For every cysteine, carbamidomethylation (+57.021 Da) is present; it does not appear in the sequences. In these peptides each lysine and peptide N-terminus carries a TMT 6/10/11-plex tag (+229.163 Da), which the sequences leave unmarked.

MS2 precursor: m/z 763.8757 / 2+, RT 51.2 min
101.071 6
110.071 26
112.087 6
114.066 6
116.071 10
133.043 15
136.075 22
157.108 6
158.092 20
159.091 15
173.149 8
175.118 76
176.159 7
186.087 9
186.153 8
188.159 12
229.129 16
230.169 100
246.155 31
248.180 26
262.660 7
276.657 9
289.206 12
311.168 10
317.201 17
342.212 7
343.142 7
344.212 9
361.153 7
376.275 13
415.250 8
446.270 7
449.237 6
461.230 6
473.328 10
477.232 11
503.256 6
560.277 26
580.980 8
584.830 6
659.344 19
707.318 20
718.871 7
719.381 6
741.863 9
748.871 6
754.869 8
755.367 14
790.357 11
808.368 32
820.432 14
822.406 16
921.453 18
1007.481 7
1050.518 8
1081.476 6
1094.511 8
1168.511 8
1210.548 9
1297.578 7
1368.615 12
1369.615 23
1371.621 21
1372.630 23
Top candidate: SCTETICSLAR
Estimated confidence: very high
Other candidates: n/a
Modifications: only the fixed ones
Molecular formula: C58[13C]4H108N17[15N]O22S2
Calculated mass: 1525.7432 Da
Intensity explained: 54%
Bonds covered: 9 of 10
From protein: Kinesin-like protein KIF14 (Kif14, L0N7N1)
Residues: 1562-1572
Neutral mass: 1525.737 Da
Residues the ladder does not order: T3-E4
Matched peaks: 112.09 = imm(R-NH3), 133.04 = imm(C(cam)), 157.11 = y1-H2O, 158.09 = y1-NH3, 175.12 = y1, 229.13 = y2-NH3, 230.17 = cleaved tag, 246.16 = y2, 289.21 = a1, 317.20 = b1, 342.21 = y3-NH3, 343.14 = internal ICS-H2O, 361.15 = internal ICS, 446.27 = y4, 449.24 = a2, 477.23 = b2, 707.32 = b4, 719.38 = y6, 754.87 = precursor-H2O^2+, 755.37 = precursor-NH3^2+, 790.36 = b5-H2O, 808.37 = b5, 820.43 = y7, 921.45 = b6, 1050.52 = y9, 1081.48 = b7, 1168.51 = b8, 1210.55 = y10

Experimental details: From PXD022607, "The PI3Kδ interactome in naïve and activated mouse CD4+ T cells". In terms of species, the sample is from Mus musculus. Sample details: material: CD4+ T cell blasts; extract: streptavidin affinity purification; mixed: p110δ-AviTag vs control pull-down, unstimulated vs TCR-stimulated. The digestion used trypsin. Tandem mass spectra were obtained on Q Exactive Plus by means of HCD fragmentation.